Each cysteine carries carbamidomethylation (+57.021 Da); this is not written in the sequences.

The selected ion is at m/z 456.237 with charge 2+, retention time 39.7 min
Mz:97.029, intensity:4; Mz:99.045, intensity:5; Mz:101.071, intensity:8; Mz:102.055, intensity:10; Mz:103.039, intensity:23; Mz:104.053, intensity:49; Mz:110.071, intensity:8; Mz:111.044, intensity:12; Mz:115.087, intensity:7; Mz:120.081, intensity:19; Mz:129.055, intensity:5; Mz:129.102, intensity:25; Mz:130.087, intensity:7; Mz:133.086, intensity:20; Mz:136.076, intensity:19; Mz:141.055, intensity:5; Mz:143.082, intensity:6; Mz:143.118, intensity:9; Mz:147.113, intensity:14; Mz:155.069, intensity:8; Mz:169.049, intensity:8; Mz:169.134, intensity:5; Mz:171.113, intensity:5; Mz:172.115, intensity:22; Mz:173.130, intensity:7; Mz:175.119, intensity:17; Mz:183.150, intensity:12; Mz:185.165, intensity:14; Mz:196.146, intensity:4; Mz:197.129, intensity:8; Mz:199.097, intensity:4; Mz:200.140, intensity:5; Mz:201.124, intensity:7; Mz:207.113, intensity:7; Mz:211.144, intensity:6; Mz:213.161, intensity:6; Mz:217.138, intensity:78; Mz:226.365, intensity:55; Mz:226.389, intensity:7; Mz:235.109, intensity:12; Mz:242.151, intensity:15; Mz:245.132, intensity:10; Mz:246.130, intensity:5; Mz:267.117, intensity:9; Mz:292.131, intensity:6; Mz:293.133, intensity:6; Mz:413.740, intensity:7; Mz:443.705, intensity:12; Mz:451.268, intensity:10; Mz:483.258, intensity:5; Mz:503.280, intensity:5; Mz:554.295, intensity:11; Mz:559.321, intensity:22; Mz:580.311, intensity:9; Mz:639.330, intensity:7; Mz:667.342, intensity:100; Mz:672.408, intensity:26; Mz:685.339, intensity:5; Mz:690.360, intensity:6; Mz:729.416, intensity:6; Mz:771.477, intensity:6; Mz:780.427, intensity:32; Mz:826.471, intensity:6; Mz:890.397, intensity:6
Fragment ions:
y(1) +R 175.119
y(3) +YL 451.268
y(4) +E 580.311
y(5) +S 667.342
y(6) +L 780.427
b(2) +ML 245.132
a(2) 217.138
immonium E 102.055
immonium M 104.053
immonium Y 136.076
Match: MLSEYLR (98%)
Modifications: none
Neutral mass: 910.459 Da
Order not shown by the fragments: Y5-L6

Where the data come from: Species: Homo sapiens. Protease used: trypsin. Instrument = Orbitrap Exploris 480; fragmentation = HCD.